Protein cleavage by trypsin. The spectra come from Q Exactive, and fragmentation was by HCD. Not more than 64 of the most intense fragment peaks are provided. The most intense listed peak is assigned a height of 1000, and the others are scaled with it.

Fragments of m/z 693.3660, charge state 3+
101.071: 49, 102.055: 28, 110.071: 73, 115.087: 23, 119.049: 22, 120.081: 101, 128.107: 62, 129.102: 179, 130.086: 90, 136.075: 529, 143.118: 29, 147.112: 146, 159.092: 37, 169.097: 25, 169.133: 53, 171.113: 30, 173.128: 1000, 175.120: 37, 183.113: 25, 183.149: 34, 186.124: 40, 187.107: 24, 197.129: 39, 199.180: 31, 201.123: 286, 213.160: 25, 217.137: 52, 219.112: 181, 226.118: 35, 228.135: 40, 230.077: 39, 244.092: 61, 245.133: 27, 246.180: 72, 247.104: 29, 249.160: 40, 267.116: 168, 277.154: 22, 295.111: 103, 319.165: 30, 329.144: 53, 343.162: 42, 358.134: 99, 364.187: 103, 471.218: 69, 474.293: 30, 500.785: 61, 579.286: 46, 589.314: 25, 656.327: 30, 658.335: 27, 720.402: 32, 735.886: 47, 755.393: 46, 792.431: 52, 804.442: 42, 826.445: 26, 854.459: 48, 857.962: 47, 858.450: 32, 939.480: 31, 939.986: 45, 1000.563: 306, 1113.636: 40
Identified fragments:
m/z 101.071: immonium Q
m/z 102.055: immonium E
m/z 129.102: y1-H2O
m/z 130.086: y1-NH3
m/z 136.075: immonium Y
m/z 147.112: y1
m/z 169.097: internal-VS-H2O
m/z 169.133: internal-PV-CO
m/z 173.128: y3^2
m/z 183.113: b2-H2O
m/z 187.107: internal-VS
m/z 197.129: internal-PV
m/z 201.123: b2
m/z 217.137: internal-ML-CO
m/z 228.135: internal-LN
m/z 230.077: internal-ND
m/z 244.092: internal-DQ
m/z 245.133: internal-ML
m/z 246.180: y2
m/z 249.160: internal-IY-CO
m/z 267.116: internal-YM-CO
m/z 277.154: internal-IY
m/z 295.111: internal-YM
m/z 343.162: internal-LND
m/z 358.134: internal-NDQ
m/z 364.187: b3
m/z 471.218: internal-LNDQ
m/z 474.293: y4
m/z 500.785: y9^2
m/z 589.314: y5
m/z 656.327: internal-PVSKDE
m/z 735.886: y13^2
m/z 792.431: y14^2
m/z 804.442: y7
m/z 857.962: y15^2
m/z 939.480: y16^2
m/z 939.986: y16^2 M+1
m/z 1000.563: y9
m/z 1113.636: y10
Best match: SIYMLNDQLPVSKDEVVK
Estimated confidence: firm, 99%
Other contenders: nothing close
Chemical formula: C92H152N22O30S; Theoretical neutral mass: 2077.0765 Da; Intensity explained: 79%; Bond coverage: 12 of 17; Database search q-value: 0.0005; Observed mass: 2077.076 Da; Stretches of unproven order: S1-I2, N6-Q8, P10-V11, S12-K13